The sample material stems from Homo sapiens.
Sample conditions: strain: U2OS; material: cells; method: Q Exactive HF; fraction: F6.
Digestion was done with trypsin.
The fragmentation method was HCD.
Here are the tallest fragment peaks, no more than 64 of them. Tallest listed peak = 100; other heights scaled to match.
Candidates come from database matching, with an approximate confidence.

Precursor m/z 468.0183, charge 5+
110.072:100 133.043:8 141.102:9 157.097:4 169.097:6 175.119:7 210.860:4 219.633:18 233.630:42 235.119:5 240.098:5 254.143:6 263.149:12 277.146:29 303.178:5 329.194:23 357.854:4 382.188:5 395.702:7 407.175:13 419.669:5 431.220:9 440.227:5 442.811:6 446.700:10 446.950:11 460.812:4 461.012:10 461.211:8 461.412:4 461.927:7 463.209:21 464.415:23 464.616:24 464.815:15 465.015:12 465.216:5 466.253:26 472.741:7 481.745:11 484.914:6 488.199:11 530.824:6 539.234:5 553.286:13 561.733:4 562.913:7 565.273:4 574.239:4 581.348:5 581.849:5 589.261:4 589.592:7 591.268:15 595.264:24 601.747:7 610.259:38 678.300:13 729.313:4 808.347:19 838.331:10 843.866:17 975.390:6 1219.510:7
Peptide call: RTAHSPASATHPFHC(+57.02)SQC(+57.02)QR, 0.99
Modifications: carbamidomethylation on C15 and carbamidomethylation on C18 | Monoisotopic mass: 2335.0447 Da | Source protein: Zinc finger protein 526 (ZNF526, Q8TF50) | Residues: 293-312 | Observed mass: 2335.055 Da | Order taken from the database: R1-A3, S8-A9, T10-H11
Ions assigned:
imm H: 110.072
imm C(cam): 133.043
internal PA-CO: 141.102
internal PA: 169.097
y1: 175.119
b4++: 233.630
internal HP: 235.119
b5++: 277.146
y2: 303.178
b3: 329.194
internal HPF: 382.188
b8-H2O++: 395.702
y9+++: 407.175
y6++: 419.669
b9-H2O++: 431.220
b9++: 440.227
y3: 463.209
parent-H2O^5: 464.415
parent-NH3^5: 464.616
parent-NH3^5 isotope: 464.815
parent-NH3^5 2nd isotope: 465.015
parent-NH3^5 3rd isotope: 465.216
b4: 466.253
b10-H2O++: 481.745
y7++: 488.199
y13+++: 539.234
b5: 553.286
y8++: 561.733
y14+++: 562.913
internal PASATH: 565.273
y4-NH3: 574.239
y4: 591.268
y15+++: 595.264
y9-NH3++: 601.747
y9++: 610.259
y5: 678.300
y11++: 729.313
y13++: 808.347
y6: 838.331
y14++: 843.866
y7: 975.390
y9: 1219.510